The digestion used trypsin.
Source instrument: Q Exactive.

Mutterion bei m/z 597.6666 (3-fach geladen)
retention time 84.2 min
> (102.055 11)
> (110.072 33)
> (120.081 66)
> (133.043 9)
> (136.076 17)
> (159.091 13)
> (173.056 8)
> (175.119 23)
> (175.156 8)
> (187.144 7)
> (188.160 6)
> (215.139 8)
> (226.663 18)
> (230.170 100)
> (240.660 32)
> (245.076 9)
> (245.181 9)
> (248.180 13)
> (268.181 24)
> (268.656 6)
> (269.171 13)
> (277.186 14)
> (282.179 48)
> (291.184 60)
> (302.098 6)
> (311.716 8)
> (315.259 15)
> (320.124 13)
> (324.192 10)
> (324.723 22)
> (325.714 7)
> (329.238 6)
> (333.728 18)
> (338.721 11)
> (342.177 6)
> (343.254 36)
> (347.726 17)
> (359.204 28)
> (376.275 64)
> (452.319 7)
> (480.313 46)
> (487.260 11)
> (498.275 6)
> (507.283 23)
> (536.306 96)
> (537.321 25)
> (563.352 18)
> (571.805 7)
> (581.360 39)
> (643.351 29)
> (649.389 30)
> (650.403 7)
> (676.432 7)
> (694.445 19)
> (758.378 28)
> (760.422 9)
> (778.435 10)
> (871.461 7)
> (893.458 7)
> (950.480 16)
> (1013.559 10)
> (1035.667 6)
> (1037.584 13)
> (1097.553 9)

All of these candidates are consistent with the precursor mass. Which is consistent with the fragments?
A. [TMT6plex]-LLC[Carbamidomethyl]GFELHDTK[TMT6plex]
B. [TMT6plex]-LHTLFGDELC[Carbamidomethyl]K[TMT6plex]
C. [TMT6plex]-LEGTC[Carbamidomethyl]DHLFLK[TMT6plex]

[TMT6plex]-LHTLFGDELC[Carbamidomethyl]K[TMT6plex], listed as B. Matching b and y ions: 2 for A, 18 for B and 3 for C.

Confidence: 0.99
Assignments:
Imm-E 102.055
Imm-H 110.072
Imm-F 120.081
Imm-C(cam) 133.043
GD internal 173.056
TL-CO internal 187.144
TL internal 215.139
tag ion 230.170
b2++ 240.660
DE internal 245.076
y2++ 268.656
b3-H2O++ 282.179
b3++ 291.184
GDE internal 302.098
a1 315.259
FGD internal 320.124
b4-H2O++ 338.721
b1 343.254
b4++ 347.726
y1 376.275
a2 452.319
b2 480.313
b7-H2O++ 498.275
b7++ 507.283
y2 536.306
b3-H2O 563.352
b8++ 571.805
b3 581.360
y3 649.389
b4-H2O 676.432
b4 694.445
y4-H2O 760.422
y4 778.435
y5 893.458
y6 950.480
b7 1013.559
y7 1097.553